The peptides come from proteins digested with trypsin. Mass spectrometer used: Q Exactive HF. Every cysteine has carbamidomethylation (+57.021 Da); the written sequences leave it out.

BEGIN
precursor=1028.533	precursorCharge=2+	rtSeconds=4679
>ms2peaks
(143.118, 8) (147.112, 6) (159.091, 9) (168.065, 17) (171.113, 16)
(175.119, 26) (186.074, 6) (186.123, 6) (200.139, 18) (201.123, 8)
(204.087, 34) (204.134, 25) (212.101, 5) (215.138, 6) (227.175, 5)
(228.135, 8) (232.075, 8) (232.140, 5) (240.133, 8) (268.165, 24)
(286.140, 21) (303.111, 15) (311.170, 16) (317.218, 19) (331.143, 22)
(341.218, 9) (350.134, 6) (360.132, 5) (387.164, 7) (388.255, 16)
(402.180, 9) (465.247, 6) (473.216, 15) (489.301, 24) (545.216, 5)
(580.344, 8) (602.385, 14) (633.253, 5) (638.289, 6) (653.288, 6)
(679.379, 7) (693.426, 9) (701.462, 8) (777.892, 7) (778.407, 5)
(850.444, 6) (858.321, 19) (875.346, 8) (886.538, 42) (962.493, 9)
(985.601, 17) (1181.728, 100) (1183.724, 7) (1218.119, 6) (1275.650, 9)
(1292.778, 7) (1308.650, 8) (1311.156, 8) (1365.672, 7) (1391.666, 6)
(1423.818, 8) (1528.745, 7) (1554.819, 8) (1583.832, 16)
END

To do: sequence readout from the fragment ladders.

Taking the precursor at m/z 1028.533 with its charge of 2+, we get a neutral mass of 2055.051 Da.

y series (read from the C-terminus; start 19.018, water plus a proton):
y1 147.112: +128.094 = K
y2 204.134: +57.022 = G
y3 317.218: +113.084 = L/I
y4 388.255: +71.037 = A
y5 489.301: +101.046 = T
y6 602.385: +113.084 = L/I
y7 701.462: +99.077 = V
y9 886.538: +185.076 = a mass that would fit A + N, or G + Q
y10 985.601: +99.063 = V
y12 1181.728: +196.127 = a mass that would fit P + V
y14 1423.818: +242.090 = a mass that would fit N + Q
Mass difference, last y ion to MH+: 632.24 = a gap (residues unknown)

For the b series, read from the N-terminus and start from a proton (1.007):
b2 171.113: +170.106 = a mass that would fit A + V, or G + L/I
b3 331.143: +160.030 = C(+57.02)
b4 402.180: +71.037 = A
b5 473.216: +71.036 = A
b6 633.253: +160.037 = C(+57.02)
b8 875.346: +242.093 = a mass that would fit N + Q

Putting the steps together: <170.106>CAAC<242.093><196.127>V<185.076>VLTALGK. This is not a full sequence. L stands for leucine or isoleucine, which have the same mass.

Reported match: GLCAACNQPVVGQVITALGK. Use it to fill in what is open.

The gap of 170.106 is GL, calculated 170.106.
The gap of 242.093 is NQ, calculated 242.102.
The gap of 196.127 is PV, calculated 196.121.
The gap of 185.076 is GQ, calculated 185.080.
Calculated mass 2055.061 Da; observed 2055.051 Da.

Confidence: secure, 99%
Annotation: a2 = 143.118 | y1 = 147.112 | b2 = 171.113 | y2-18 = 186.123 | QV-28 internal = 200.139 | y2 = 204.134 | IT internal = 215.138 | QV internal = 228.135 | CA internal = 232.075 | CAA internal = 303.111 | y3 = 317.218 | b3 = 331.143 | QVI internal = 341.218 | y4 = 388.255 | b4 = 402.180 | b5 = 473.216 | y5 = 489.301 | PVVGQV internal = 580.344 | y6 = 602.385 | b6 = 633.253 | y7 = 701.462 | b8-17 = 858.321 | b8 = 875.346 | y9 = 886.538 | y10 = 985.601 | y12 = 1181.728 | y14 = 1423.818